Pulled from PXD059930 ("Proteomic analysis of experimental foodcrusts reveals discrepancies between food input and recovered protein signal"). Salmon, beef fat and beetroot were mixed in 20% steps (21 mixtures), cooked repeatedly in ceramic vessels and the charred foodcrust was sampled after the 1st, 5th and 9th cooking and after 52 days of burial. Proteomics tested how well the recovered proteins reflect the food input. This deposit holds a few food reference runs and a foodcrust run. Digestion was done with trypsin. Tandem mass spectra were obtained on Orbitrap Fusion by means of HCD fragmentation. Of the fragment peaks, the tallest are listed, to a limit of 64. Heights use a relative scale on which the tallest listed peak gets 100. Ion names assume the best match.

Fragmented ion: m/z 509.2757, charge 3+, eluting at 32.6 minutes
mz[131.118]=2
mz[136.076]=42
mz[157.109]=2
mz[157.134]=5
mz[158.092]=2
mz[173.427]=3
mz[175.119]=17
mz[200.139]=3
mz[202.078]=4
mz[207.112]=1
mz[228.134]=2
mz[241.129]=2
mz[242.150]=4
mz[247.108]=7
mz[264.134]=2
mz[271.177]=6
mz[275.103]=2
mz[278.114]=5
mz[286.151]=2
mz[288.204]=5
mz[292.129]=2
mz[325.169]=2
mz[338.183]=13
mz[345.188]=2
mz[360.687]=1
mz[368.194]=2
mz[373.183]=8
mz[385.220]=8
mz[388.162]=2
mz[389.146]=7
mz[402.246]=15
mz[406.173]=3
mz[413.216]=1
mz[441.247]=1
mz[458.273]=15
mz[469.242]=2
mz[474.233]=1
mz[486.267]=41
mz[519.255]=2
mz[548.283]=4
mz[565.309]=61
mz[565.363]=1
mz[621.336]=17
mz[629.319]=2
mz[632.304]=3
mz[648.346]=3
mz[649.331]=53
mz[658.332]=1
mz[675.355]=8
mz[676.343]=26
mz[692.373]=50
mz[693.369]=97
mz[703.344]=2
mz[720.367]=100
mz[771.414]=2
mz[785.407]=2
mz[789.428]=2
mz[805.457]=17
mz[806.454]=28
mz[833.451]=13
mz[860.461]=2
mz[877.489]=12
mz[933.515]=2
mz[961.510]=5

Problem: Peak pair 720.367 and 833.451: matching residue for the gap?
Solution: Gap 113.084: leucine or isoleucine (L/I), residue mass 113.084.

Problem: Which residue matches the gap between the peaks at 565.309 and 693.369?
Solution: The residue mass of glutamine (Q) is 128.059, which matches the gap of 128.060.

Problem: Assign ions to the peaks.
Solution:
175.119: y1 +R
288.204: y2 +I
402.246: y3 +N
565.309: y4 +Y
693.369: y5 +Q
806.454: y6 +I
877.489: y7 +A
286.151: b2 +RE
373.183: b3 +S
486.267: b4 +I
649.331: b5 +Y
325.169: b5²⁺
720.367: b6 +A
360.687: b6²⁺
833.451: b7 +I
961.510: b8 +Q
157.109: y1-H2O
158.092: y1-NH3
271.177: y2-NH3
385.220: y3-NH3
548.283: y4-NH3
789.428: y6-NH3
860.461: y7-NH3
469.242: b4-NH3
632.304: b5-NH3
703.344: b6-NH3
345.188: a3
458.273: a4
621.336: a5
692.373: a6
805.457: a7
933.515: a8
200.139: internal-NI-CO
228.134: internal-NI
242.150: internal-IQ
264.134: internal-QY-CO
278.114: internal-YN
292.129: internal-QY
406.173: internal-QYN
519.255: internal-IQYN
136.076: imm. Y

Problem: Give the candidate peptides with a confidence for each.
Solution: RESIYAIQYNIR (confident)

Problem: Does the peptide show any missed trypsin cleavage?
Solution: 1, C-terminal to R1.